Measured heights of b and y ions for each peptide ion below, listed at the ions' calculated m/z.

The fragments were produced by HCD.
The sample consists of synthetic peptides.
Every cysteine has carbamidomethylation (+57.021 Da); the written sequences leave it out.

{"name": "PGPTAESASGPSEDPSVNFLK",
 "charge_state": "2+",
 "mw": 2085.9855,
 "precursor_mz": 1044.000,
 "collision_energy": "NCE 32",
 "mz": [804.461,1283.539,553.262,521.308,1376.669,1289.637,260.197,1534.738,353.182,798.363,1232.616,147.113,1447.706,155.081,407.265,711.331,424.219,252.134,855.384,919.488,1734.818,620.377,918.437],
 "RelativeIntensity": [100,42,30,28,26,23,20,19,18,15,15,14,13,12,12,12,11,9,9,9,6,5,5],
 "ion": ["y7","b14","b6","y4","y13","y12","y2","y15","b4","b9","y11","y1","y14","b2","y3","b8","b5","b3","b10","y8","y17","y5","y18++"]}

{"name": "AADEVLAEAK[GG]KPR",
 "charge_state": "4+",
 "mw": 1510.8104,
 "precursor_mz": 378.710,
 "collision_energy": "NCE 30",
 "mz": [457.264,357.224,513.806,272.172,713.442,387.151,258.108,421.746,400.267,842.484,143.081,642.405,175.119,913.521,486.219,321.706,563.341],
 "RelativeIntensity": [100,43,42,40,40,34,26,25,24,22,20,20,18,15,10,6,5],
 "ion": ["y7++","y5++","y8++","y2","y5","b4","b3","y6++","y3","y6","b2","y4","y1","y7","b5","y4++","y9++"]}

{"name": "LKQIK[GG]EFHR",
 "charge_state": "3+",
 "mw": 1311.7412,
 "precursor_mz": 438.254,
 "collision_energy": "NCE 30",
 "mz": [600.336,588.289,459.246,415.717,175.119,830.427,312.178,370.245,472.259,242.186,536.288,943.511,483.329,230.127,1071.569,156.593,363.237,854.509],
 "RelativeIntensity": [100,82,52,45,44,35,34,31,29,26,24,16,11,10,7,5,3,3],
 "ion": ["y8++","y4","y3","y5++","y1","y5","y2","b3","y6++","b2","y7++","y6","b4","y3++","y7","y2++","b5++","b6"]}

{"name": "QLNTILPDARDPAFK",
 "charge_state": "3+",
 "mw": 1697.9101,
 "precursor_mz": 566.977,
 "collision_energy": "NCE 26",
 "mz": [565.304,402.722,508.762,462.271,729.391,621.846,672.370,242.150,147.113,1016.516,294.181,785.933,356.193,457.241,570.325],
 "RelativeIntensity": [100,92,66,64,43,40,25,19,9,9,8,6,4,2,2],
 "ion": ["y10++","y7++","y9++","y4","y13++","y11++","y12++","b2","y1","y9","y2","y14++","b3","b4","b5"]}

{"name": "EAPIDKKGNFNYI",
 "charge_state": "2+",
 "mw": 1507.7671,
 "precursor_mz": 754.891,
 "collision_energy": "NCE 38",
 "mz": [295.165,201.087,1098.558,690.370,855.436,983.531,654.851,298.140,132.102,1308.695,1211.642,477.256,953.505,409.208],
 "RelativeIntensity": [100,72,54,43,39,35,24,22,20,20,19,11,9,7],
 "ion": ["y2","b2","y9","y12++","y7","y8","y11++","b3","y1","y11","y10","b9++","b9","y3"]}

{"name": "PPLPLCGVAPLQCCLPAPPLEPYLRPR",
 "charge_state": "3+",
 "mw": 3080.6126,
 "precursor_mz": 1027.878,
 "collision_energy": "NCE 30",
 "mz": [308.197,1387.719,905.491,401.240,619.356,703.401,195.113,1124.590,1237.705,801.473,1089.072,1282.650,272.172,1202.635,1405.795,834.454,1115.628,1243.687,175.119,518.334,704.420,405.250,678.364,759.943,1339.192,1444.261,1140.652,735.386,919.974],
 "RelativeIntensity": [100,78,63,54,51,32,27,27,27,24,24,22,20,20,20,15,12,12,10,10,10,7,7,7,7,7,5,2,2],
 "ion": ["b3","y24++","b9","y6++","y10++","y12++","b2","y19++","y10","y6","y18++","y22++","y2","y21++","y12","b8","b11","b12","y1","b5","y5","b4","b6","y13++","y23++","y25++","y9","b7","y15++"]}

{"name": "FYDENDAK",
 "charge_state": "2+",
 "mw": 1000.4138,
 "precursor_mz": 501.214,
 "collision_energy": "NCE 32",
 "mz": [691.289,854.353,218.150,576.262,447.220,333.177,147.113,311.139,426.166],
 "RelativeIntensity": [100,47,20,19,11,7,6,5,3],
 "ion": ["y6","y7","y2","y5","y4","y3","y1","b2","b3"]}

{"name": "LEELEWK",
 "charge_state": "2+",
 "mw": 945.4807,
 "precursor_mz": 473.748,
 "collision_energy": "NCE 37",
 "mz": [333.192,243.134,372.177,147.113,704.361,462.235,575.319,833.404],
 "RelativeIntensity": [100,60,32,25,18,15,15,13],
 "ion": ["y2","b2","b3","y1","y5","y3","y4","y6"]}

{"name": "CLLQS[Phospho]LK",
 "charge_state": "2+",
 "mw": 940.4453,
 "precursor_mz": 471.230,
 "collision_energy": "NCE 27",
 "mz": [668.338,274.122,147.113,260.197,387.206,427.195,781.422,555.254],
 "RelativeIntensity": [100,72,68,28,16,14,14,8],
 "ion": ["y5","b2","y1","y2","b3","y3","y6","y4"]}

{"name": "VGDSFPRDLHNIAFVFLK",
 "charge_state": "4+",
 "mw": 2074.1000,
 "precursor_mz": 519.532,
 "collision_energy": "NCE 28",
 "mz": [659.351,724.439,601.358,640.344,602.002,785.394,951.566,147.113,413.535,653.402,837.523,157.097,260.197,407.265,544.816,619.799,562.778,711.860,451.230,506.334,902.499,523.968],
 "RelativeIntensity": [100,19,16,16,12,11,10,8,6,6,6,5,4,4,4,4,3,3,2,2,2,1],
 "ion": ["y17+++","y6","y10++","y16+++","y15+++","b14++","y8","y1","b11+++","y5","y7","b2","y2","y3","y9++","b11++","b10++","b13++","b12+++","y4","y15++","y13+++"]}